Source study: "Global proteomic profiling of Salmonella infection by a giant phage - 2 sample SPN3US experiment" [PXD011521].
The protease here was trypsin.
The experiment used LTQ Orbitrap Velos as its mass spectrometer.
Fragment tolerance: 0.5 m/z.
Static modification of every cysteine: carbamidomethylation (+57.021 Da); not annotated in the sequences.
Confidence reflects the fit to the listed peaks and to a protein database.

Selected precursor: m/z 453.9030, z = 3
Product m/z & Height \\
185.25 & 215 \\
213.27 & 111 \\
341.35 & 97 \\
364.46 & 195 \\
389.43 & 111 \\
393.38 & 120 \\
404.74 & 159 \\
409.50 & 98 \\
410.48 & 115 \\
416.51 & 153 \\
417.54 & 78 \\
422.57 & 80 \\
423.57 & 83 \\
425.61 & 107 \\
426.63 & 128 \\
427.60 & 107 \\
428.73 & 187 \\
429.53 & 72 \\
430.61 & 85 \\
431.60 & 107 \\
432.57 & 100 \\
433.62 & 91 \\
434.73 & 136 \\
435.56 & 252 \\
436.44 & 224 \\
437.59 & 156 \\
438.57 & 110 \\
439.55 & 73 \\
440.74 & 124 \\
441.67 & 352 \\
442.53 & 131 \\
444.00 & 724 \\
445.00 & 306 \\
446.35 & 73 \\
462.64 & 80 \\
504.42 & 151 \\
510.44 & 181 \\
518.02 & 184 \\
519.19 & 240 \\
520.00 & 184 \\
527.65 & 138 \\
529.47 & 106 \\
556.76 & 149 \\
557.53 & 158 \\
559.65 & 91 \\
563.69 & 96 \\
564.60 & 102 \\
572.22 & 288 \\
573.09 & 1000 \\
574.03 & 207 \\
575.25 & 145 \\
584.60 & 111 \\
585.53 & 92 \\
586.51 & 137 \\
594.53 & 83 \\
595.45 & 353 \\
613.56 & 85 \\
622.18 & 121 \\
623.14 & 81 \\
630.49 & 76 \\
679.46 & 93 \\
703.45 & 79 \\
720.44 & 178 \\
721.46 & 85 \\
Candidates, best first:
#1 AVAVGMQQADTLR | 90%
Chemical formula: C56H98N18O19S; Calculated mass: 1358.6976 Da; Error: -7.7 ppm; Explained intensity: 14%; Cleavages seen: 7 of 12; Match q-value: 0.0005; Observed mass: 1358.687 Da; Stretches of unproven order: A1-V2, A3-V4, G5-M6, T11-R13
Assignments:
ion	m/z
b4	341.35
y3	389.43
b8(2+)	393.38
y7(2+)	416.51
b9(2+)	428.73
y4	504.42
y9(2+)	510.44
y11(2+)	595.45
y6	703.45